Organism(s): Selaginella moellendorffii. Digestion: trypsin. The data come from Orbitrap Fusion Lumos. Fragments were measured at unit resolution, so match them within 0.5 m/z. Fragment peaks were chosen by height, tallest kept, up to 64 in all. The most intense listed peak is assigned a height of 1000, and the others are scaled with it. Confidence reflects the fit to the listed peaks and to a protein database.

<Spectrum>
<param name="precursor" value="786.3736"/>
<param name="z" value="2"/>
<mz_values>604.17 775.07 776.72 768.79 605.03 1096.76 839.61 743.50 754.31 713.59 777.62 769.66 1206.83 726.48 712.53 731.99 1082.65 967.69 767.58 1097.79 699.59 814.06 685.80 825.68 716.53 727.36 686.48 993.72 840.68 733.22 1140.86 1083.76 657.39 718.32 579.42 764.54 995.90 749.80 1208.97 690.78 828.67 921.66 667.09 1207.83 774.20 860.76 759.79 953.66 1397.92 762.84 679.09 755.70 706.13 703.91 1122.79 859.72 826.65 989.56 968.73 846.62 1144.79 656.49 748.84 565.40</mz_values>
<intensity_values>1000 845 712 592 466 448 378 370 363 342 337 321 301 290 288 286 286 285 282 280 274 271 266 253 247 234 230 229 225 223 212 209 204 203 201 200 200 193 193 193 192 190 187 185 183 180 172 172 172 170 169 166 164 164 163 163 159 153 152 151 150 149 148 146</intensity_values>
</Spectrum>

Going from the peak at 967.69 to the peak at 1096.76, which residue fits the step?
The difference is 129.07, which corresponds to glutamate (E), residue mass 129.04.

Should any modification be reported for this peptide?
Yes (oxidation on M10).

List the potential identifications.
{"SSTSLEQLFM(ox)EQR": "very high"}

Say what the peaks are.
{"y_8": 1096.76, "y_6": 839.61, "y_5": 726.48, "y_7": 967.69, "y_8 M+1": 1097.79, "y_11++": 699.59, "b_7-NH3": 716.53, "b_9": 993.72, "y_6 M+1": 840.68, "b_10": 1140.86, "y_4": 579.42, "y_11 or b_12": 1397.92, "y_7 M+1": 968.73, "b_8": 846.62}

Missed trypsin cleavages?
No missed cleavages.

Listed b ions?
b8, b9 and b10.